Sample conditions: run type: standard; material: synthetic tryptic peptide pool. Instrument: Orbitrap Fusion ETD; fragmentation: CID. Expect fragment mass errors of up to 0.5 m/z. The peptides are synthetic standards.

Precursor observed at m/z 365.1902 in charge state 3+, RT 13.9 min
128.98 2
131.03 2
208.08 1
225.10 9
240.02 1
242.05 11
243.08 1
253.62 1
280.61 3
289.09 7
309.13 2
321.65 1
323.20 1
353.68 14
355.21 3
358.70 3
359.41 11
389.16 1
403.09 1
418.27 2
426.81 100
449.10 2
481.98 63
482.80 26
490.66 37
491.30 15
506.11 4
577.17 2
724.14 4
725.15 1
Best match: IQKFAGC(cam)GGR
Certainty: 99%
PTMs: carbamidomethylation on C7; Elemental formula: C46H76N16O13S; Error: -1.0 ppm; Bond coverage: 6 of 9; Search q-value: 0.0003; Measured neutral mass: 1092.549 Da; Order not shown by the fragments: C7-R10
Peak labels: 449.10 -> y4, 506.11 -> y5, 577.17 -> y6, 724.14 -> y7, 426.81 -> y8 2+, 490.66 -> y9 2+, 242.05 -> b2, 353.68 -> y7-H2O 2+, 225.10 -> y4 2+ or b2-NH3, 359.41 -> prec-H2O 3+, 725.15 -> y7 iso1